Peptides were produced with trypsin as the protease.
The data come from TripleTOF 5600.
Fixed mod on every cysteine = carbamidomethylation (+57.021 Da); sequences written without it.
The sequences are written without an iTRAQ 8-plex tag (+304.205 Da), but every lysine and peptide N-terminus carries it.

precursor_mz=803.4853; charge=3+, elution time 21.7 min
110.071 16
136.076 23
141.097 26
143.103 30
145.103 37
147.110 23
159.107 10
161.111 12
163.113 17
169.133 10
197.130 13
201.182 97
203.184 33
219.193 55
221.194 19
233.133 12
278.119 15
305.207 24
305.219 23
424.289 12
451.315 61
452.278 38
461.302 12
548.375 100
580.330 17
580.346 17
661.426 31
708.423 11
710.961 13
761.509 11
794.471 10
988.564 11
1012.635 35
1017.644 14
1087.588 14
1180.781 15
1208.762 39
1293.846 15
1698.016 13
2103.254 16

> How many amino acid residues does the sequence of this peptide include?
Number of residues: 12.

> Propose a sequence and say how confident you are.
- FQKPVIVYNYPK, almost certain

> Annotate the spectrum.
y1+ (451.32), y2+ (548.38), y6+ (1087.59), b1+ (452.28), b2+ (580.35), b3+ (1012.64), b5+ (1208.76), b6++ (661.43), b7++ (710.96), b9+ (1698.02), a1+ (424.29), immonium Y (136.08)